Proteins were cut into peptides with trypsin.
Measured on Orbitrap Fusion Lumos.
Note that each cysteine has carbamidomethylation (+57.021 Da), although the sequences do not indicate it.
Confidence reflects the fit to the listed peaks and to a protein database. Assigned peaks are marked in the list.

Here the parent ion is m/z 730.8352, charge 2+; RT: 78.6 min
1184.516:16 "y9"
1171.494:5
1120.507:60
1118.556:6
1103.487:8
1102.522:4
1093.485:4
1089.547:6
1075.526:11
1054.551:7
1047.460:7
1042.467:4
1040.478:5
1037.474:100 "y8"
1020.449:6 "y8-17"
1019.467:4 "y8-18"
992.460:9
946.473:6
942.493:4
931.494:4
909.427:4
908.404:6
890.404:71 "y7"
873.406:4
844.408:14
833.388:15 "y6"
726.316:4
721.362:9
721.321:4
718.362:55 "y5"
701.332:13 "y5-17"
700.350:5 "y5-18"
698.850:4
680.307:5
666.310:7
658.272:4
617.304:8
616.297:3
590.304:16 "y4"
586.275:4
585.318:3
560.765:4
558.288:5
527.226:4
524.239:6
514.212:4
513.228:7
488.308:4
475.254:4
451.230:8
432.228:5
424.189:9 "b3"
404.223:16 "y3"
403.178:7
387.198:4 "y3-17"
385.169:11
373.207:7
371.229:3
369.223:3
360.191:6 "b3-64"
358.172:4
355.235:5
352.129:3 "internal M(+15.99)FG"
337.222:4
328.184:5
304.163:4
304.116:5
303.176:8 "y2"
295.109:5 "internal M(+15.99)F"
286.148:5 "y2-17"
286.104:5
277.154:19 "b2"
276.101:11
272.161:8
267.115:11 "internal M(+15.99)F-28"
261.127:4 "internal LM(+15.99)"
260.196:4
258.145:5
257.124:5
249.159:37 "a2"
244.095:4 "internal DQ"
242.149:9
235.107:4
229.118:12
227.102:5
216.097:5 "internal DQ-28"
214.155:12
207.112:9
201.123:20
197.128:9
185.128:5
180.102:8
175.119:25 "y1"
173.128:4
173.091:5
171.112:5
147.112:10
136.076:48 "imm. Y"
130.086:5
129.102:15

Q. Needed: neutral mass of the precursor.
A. A neutral mass of 1459.656 Da follows from (m/z − 1.00728) × 2.

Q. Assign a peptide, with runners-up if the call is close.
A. YLM(+15.99)FGDQWTQR
Est. probability: 0.99

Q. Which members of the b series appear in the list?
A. b2 and b3.

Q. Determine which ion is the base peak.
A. The identity of the m/z 1037.474 peak is y8: the last 8 residues (FGDQWTQR), charge 1+.

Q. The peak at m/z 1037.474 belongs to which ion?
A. m/z 1037.474 is due to y8, that is, the last 8 residues (FGDQWTQR), charge 1+.